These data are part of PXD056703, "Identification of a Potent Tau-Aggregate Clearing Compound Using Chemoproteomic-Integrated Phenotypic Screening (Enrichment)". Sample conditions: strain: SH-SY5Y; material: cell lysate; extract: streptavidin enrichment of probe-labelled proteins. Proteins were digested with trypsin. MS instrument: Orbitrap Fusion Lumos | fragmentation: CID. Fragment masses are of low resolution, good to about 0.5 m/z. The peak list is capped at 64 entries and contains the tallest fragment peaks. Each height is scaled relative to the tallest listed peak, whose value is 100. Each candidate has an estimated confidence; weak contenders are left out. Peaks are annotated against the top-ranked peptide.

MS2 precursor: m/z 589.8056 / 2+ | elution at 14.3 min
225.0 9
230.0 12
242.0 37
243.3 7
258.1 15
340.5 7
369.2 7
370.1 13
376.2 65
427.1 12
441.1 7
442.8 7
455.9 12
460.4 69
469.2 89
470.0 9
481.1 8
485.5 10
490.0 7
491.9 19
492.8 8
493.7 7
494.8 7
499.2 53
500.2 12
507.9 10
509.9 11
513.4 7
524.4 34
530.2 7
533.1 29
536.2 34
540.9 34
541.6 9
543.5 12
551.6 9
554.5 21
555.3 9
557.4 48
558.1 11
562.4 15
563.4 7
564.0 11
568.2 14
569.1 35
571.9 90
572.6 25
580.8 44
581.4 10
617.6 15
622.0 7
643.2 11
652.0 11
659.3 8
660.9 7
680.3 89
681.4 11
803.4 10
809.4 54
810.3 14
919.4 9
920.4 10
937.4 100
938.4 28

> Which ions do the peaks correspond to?
376.2 is y(1), 536.2 is y(2), 680.3 is y(4), 809.4 is y(5), 937.4 is y(6), 469.2 is y(6)++, 242.0 is b(2), 370.1 is b(3), 499.2 is b(4), 643.2 is b(6), 803.4 is b(7), 919.4 is y(6)-H2O, 920.4 is y(6)-NH3, 225.0 is b(2)-NH3, 481.1 is b(4)-H2O, 568.2 is b(5)-H2O, 580.8 is precursor-H2O++, 500.2 is b(4) isotope, 681.4 is y(4) isotope, 810.3 is y(5) isotope, 938.4 is y(6) isotope

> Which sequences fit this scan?
IQQESGC[Carbamidomethyl]K[TMT6plex] [99%]

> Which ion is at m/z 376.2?
Peak at m/z 376.2, assigned y(1): the last residue (K), charge 1+.